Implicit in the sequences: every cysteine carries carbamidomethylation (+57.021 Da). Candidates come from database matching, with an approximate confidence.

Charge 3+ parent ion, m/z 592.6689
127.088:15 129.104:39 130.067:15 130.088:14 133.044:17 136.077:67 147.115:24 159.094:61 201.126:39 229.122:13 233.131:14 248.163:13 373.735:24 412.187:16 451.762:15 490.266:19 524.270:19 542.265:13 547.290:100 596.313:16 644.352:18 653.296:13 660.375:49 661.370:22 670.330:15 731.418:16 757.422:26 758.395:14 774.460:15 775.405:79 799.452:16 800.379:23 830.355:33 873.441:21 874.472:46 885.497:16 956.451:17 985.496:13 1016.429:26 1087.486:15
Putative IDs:
#1 K(carb)TKPYIQVDIGGGQTK	toss-up
#2 KTK(carb)PYIQVDIGGGQTK	long shot
Protein's organism: Homo sapiens
Annotation (top candidate):
127.088 15 n/a
129.104 39 y1-H2O
130.067 15 n/a
130.088 14 y1-NH3
133.044 17 n/a
136.077 67 Imm-Y
147.115 24 y1
159.094 61 n/a
201.126 39 internal DI-CO
229.122 13 internal DI
233.131 14 n/a
248.163 13 y2
373.735 24 n/a
412.187 16 n/a
451.762 15 b7²⁺
490.266 19 y5
524.270 19 n/a
542.265 13 n/a
547.290 100 y6
596.313 16 n/a
644.352 18 b5-NH3
653.296 13 n/a
660.375 49 y7
661.370 22 b5
670.330 15 n/a
731.418 16 n/a
757.422 26 n/a
758.395 14 n/a
774.460 15 b6
775.405 79 y8
799.452 16 n/a
800.379 23 n/a
830.355 33 n/a
873.441 21 n/a
874.472 46 y9
885.497 16 b7-NH3
956.451 17 n/a
985.496 13 y10-NH3
1016.429 26 n/a
1087.486 15 n/a

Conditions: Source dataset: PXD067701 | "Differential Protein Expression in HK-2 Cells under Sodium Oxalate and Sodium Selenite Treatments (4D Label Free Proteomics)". Species: Homo sapiens. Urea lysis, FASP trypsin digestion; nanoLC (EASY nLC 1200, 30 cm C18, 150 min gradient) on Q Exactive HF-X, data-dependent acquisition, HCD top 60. Sample details: strain: HK-2; material: cells; treatment: sodium oxalate. Peptides were produced with trypsin as the protease. Acquired with HCD fragmentation.